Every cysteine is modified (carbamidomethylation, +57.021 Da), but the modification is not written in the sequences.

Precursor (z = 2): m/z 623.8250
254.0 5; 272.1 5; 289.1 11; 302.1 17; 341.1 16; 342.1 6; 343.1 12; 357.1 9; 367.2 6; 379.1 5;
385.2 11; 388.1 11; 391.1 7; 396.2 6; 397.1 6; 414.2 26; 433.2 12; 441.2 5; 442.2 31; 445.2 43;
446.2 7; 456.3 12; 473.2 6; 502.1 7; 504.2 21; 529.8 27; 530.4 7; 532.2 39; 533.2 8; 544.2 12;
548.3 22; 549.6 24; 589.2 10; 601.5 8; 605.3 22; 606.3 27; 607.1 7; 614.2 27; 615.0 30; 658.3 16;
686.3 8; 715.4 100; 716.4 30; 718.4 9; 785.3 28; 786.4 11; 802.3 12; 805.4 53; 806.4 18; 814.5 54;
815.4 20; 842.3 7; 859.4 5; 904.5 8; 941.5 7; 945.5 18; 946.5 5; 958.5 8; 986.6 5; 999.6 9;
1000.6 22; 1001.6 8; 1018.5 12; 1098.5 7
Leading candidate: GMLMVGNVGVNR
Est. probability: 99%
Elemental formula: C51H91N17O15S2
Precursor mass error: +2.6 ppm
Share of listed intensity explained: 55%
Cleavages seen: 9 of 11
Taxon: Thermaerobacillus caldiproteolyticus
Specificity: one end was not made by the enzyme
Ions assigned: 272.1 is y2-NH3+ | 289.1 is y2+ | 302.1 is b3+ | 388.1 is y3+ | 433.2 is b4+ | 445.2 is y4+ | 446.2 is y4+ isotope | 473.2 is y9++ | 504.2 is a5+ | 529.8 is y10++ | 532.2 is b5+ | 533.2 is b5+ isotope | 544.2 is y5+ | 589.2 is b6+ | 615.0 is precursor-H2O++ | 658.3 is y6+ | 686.3 is b7-NH3+ | 715.4 is y7+ | 716.4 is y7+ isotope | 785.3 is b8-NH3+ | 786.4 is b8-NH3+ isotope | 802.3 is b8+ | 814.5 is y8+ | 815.4 is y8+ isotope | 859.4 is b9+ | 941.5 is b10-NH3+ | 945.5 is y9+ | 946.5 is y9+ isotope | 958.5 is b10+

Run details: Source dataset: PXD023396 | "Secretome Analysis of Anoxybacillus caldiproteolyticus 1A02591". Sample: Thermaerobacillus caldiproteolyticus. Recorded for this sample: strain: 1A02591; material: culture supernatant (secretome); medium: casein medium (0.3% casein, 0.2% yeast extract, artificial seawater, pH 7.5); time: 12 h growth at 55°C; extract: TCA/acetone precipitated proteins, trypsin digest; genome: JAEILW000000000. Proteins were subjected to digestion with trypsin. These are CID spectra acquired on LTQ Orbitrap Elite. Expect fragment mass errors of up to 0.5 m/z.